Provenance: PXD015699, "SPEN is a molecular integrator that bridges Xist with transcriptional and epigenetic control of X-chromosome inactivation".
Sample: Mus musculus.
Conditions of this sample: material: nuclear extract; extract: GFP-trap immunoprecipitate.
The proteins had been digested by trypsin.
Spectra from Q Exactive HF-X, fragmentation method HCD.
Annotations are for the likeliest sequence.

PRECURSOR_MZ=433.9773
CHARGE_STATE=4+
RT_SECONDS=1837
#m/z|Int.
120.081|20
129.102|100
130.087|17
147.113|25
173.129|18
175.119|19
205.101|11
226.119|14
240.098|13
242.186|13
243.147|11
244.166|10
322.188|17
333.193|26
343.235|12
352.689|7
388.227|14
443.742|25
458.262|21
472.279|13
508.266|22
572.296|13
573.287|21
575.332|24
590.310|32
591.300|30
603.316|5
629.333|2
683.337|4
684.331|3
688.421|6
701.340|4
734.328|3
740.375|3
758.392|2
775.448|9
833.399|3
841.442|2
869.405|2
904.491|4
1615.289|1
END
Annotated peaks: y1 +K (147.113), y2 +W (333.193), y4 +NK (575.332), y5 +L (688.421), y6 +S (775.448), y6++ (388.227), y7 +E (904.491), b2 +KI (242.186), b3 +T (343.235), b4 +D (458.262), b5 +D (573.287), y1-H2O (129.102), y1-NH3 (130.087), y7-H2O++ (443.742), y8-NH3++ (508.266), y9-NH3++ (572.296), b6-H2O (683.337), int NK (243.147)
Candidate: KITDDQQESLNKWK
Conf.: secure
PTMs: none; Formula: C75H121N21O26; Monoisotopic mass: 1731.8792 Da; Error: +0.5 ppm; Intensity explained: 61%; Bonds covered: 10 of 13; Protein match: Lupus La protein homolog (Ssb, P32067); Observed mass: 1731.880 Da; Stretches of unproven order: K1-I2, N11-K12